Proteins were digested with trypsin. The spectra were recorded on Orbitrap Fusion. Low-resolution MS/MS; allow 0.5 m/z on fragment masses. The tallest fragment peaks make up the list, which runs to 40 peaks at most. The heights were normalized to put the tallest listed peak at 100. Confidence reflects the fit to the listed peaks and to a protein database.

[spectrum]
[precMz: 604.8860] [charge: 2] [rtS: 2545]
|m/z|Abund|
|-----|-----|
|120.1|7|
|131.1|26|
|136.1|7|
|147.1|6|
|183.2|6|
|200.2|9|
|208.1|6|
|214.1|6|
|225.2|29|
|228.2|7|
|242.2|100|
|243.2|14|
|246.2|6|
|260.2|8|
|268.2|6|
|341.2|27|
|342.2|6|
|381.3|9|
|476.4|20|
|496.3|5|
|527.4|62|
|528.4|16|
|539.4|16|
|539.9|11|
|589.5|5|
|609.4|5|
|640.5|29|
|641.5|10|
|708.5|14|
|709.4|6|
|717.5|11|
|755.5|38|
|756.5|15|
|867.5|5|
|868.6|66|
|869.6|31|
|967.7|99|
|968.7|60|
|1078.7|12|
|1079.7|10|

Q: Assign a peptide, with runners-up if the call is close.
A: IQVLDLPGIIK
Chance of being right: 0.99

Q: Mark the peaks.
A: 147.1 (y(1)), 260.2 (y(2)), 527.4 (y(5)), 640.5 (y(6)), 755.5 (y(7)), 868.6 (y(8)), 967.7 (y(9)), 242.2 (b(2)), 341.2 (b(3)), 1078.7 (y(10)-NH3), 539.4 (y(10)-H2O^2+), 225.2 (b(2)-NH3), 214.1 (a(2)), 528.4 (y(5) M+1), 641.5 (y(6) M+1), 756.5 (y(7) M+1), 869.6 (y(8) M+1), 968.7 (y(9) M+1), 1079.7 (y(10)-NH3 M+1)

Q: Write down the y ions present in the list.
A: y1, y2, y5, y6, y7, y8 and y9.

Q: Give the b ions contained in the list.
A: b2 and b3.